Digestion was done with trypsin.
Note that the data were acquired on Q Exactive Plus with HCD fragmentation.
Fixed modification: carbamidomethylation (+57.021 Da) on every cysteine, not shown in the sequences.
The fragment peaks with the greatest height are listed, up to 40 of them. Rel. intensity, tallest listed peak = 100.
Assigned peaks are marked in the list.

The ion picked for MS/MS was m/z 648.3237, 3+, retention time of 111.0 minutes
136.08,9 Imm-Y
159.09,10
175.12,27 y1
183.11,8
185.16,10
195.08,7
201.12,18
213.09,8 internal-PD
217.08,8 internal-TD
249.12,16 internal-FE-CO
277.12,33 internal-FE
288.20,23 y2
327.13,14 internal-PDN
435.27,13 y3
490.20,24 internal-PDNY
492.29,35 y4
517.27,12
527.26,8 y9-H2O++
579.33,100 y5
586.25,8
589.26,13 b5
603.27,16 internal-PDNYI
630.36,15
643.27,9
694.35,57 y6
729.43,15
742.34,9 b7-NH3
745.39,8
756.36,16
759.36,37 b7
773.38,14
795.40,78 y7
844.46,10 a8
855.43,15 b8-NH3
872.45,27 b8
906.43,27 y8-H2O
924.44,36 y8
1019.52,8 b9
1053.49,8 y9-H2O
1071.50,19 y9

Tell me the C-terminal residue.
Arginine [R].

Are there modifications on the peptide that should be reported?
No reportable modification.

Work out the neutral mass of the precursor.
Mass (neutral) 1941.949 Da, computed as (m/z − 1.00728) × 3.

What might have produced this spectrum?
- VPDNYIGLFETDSGFLR [99%]

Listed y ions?
y1, y2, y3, y4, y5, y6, y7, y8 and y9.